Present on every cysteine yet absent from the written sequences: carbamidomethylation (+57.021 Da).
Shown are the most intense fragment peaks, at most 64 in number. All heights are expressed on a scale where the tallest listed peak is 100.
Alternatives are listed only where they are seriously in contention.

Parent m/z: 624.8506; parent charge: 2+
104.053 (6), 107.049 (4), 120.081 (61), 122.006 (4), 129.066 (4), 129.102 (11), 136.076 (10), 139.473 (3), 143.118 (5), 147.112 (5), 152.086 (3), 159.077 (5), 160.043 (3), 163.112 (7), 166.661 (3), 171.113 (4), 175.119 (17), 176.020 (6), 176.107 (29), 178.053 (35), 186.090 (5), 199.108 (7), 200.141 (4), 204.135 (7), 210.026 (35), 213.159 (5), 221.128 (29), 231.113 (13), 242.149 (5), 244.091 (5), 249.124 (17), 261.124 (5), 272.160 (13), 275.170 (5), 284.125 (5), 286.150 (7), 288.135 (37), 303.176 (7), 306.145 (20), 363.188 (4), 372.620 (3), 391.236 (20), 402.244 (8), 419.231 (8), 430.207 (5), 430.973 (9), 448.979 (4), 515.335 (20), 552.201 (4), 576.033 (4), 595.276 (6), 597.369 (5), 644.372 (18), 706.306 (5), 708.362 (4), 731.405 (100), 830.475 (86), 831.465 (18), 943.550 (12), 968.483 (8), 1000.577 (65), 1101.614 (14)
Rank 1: FTGLVSEIVQR
Chance of being right: 99%
PTMs: none
Elemental formula: C56H93N15O17
Calculated monoisotopic mass: 1247.6874 Da
Share of listed intensity explained: 67%
Precursor neutral mass: 1247.687 Da
Ions assigned:
- 175.12: y1
- 303.18: y2
- 402.24: y3
- 515.34: y4
- 644.37: y5
- 731.41: y6
- 830.48: y7
- 943.55: y8
- 1000.58: y9
- 1101.61: y10
- 249.12: b2
- 306.15: b3
- 419.23: b4
- 286.15: y2-NH3
- 231.11: b2-H2O
- 288.14: b3-H2O
- 221.13: a2
- 391.24: a4
- 143.12: internal GL-CO
- 159.08: internal TG
- 171.11: internal GL
- 213.16: internal LV
- 272.16: internal TGL
- 120.08: immonium F

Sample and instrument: Digestion: trypsin. Data were collected with HCD fragmentation on Q Exactive.